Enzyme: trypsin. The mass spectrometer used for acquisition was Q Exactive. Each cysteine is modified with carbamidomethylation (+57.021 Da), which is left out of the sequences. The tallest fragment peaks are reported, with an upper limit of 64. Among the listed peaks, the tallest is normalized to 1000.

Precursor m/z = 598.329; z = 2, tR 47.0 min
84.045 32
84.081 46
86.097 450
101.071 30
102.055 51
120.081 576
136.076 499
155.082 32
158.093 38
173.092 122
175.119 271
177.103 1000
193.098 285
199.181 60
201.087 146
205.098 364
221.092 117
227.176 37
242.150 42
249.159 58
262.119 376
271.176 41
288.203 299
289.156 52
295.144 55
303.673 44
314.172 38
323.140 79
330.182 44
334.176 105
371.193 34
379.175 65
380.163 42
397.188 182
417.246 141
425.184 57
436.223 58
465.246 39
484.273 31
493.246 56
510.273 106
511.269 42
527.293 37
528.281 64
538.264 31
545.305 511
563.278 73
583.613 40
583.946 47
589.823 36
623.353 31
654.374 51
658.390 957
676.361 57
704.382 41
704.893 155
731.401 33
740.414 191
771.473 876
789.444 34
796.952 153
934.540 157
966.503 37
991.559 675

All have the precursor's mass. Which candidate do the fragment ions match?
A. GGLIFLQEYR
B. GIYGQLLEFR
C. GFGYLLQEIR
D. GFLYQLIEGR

The answer is GFGYLLQEIR, option C. Matched b and y ions stand at 1 for A, 2 for B, 12 for C and 3 for D.

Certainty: 0.99
Labelled peaks: a_2 at 177.103, y_5 at 658.390, y_6 at 771.473, y_8 at 991.559, immonium F at 120.081, y_4 at 545.305, immonium Y at 136.076, immonium L/I at 86.097, b_3 at 262.119, b_2 at 205.098, y_2 at 288.203, int GY-CO at 193.098, y_1 at 175.119, a_4 at 397.188, y_7 at 934.540, y_3 at 417.246, int GY at 221.092, a_5 at 510.273, int GYL at 334.176, y_4-NH3 at 528.281, int LL-CO at 199.181, b_4 at 425.184, immonium E at 102.055, int LQ at 242.150, y_2-NH3 at 271.176, y_1-NH3 at 158.093, int LL at 227.176, y_4-H2O at 527.293, int LQE at 371.193, immonium E-H2O at 84.045, b_5 at 538.264, immonium Q at 101.071